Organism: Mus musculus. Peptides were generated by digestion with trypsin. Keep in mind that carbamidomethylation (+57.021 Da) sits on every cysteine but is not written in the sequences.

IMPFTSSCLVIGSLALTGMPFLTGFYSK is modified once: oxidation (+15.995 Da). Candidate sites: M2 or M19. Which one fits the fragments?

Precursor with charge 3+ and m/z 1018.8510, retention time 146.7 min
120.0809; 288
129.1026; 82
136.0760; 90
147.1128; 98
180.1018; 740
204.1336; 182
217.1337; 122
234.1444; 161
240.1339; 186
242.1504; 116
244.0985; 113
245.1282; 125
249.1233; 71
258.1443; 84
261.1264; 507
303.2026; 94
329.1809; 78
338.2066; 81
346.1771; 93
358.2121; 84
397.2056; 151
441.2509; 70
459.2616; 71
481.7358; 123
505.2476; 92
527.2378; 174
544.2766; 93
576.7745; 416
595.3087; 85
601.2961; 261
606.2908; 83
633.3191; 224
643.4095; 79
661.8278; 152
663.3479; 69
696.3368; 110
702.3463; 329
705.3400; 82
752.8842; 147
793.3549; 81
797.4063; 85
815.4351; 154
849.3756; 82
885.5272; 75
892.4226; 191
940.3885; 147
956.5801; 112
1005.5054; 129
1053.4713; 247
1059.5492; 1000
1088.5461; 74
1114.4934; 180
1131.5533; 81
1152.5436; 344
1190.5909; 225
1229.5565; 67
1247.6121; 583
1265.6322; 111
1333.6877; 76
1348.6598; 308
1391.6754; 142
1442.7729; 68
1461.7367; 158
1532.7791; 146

M2 bears the modification, and the peptide is IM[+15.9949]PFTSSCLVIGSLALTGMPFLTGFYSK. There is a fit between b2 at 261.1264, b10 at 1152.5436 and y11 at 1247.6121 and M2, and none between b2 at 261.1264, b10 at 1152.5436 and y11 at 1247.6121 and M19.

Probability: 99%
Annotated peaks:
120.08: immonium F
129.10: y1-H2O
136.08: immonium Y
147.11: y1
217.13: int(PF-CO)
234.14: y2
240.13: int(IGS-H2O)
245.13: int(PF)
249.12: int(FT)
258.14: int(IGS)
261.13: b2
329.18: int(GSLA)
346.18: int(PFT)
358.21: int(PFL)
397.21: y3
441.25: b4-CH4SO
459.26: int(PFLT)
505.25: b4
544.28: y4
601.30: y5
606.29: b5
663.35: int(PFLTGF)
702.35: y6
815.44: y7
940.39: b8
1053.47: b9
1059.55: y9
1088.55: b10-CH4SO
1152.54: b10
1190.59: y10
1247.61: y11
1265.63: b11
1348.66: y12
1391.68: b13-H2O
1461.74: y13
1532.78: y14